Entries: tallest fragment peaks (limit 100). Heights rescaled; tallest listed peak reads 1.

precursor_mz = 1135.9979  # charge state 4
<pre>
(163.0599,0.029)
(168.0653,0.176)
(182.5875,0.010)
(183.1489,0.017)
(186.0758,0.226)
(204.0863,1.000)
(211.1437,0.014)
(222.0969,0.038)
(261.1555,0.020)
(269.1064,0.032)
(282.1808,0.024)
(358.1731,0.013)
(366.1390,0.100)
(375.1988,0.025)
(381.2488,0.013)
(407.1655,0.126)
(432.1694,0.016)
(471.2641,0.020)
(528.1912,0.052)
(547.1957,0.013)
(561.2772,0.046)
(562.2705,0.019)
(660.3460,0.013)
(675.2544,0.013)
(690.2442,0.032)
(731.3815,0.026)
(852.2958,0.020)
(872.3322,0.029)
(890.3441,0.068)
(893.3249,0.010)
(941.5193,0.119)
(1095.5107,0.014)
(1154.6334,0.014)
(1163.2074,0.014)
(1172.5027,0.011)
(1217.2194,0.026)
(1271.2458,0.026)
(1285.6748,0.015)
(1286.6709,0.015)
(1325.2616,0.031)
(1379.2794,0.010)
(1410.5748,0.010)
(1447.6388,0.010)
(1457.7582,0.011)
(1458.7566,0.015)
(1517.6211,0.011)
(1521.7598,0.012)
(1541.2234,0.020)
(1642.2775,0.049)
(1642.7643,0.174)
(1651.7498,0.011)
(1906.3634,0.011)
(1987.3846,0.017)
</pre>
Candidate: unidentified

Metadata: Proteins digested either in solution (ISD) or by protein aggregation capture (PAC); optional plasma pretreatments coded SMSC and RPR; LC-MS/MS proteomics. Digestion enzyme: trypsin. Ion dissociation was performed by HCD.